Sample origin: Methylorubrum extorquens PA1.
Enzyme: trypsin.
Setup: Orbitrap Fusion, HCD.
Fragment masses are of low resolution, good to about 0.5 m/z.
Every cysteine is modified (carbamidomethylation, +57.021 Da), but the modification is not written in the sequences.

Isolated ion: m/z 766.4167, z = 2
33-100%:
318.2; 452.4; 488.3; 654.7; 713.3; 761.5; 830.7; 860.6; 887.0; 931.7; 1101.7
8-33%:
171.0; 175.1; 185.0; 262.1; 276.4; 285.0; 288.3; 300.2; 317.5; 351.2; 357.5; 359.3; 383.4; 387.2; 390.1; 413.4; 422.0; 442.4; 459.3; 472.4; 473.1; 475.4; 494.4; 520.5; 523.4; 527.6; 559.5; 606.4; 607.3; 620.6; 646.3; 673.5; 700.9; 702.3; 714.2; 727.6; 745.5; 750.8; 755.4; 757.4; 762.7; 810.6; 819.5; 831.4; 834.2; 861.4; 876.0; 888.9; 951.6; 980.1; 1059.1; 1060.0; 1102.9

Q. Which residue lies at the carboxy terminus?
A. Arginine, symbol R.

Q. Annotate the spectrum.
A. 288.3 y(2), 387.2 y(3), 559.5 y(5), 761.5 y(7), 860.6 y(8), 931.7 y(9), 1101.7 y(11), 318.2 b(3), 300.2 b(3)-H2O, 175.1 y(1) or a(2), 488.3 y(4) or b(5), 757.4 prec-H2O²⁺, 762.7 y(7) 13C, 861.4 y(8) 13C

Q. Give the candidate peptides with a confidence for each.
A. TTDLGLAVSDATVLR (high)

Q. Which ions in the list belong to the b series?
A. b3.

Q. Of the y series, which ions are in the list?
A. y2, y3, y5, y7, y8, y9 and y11.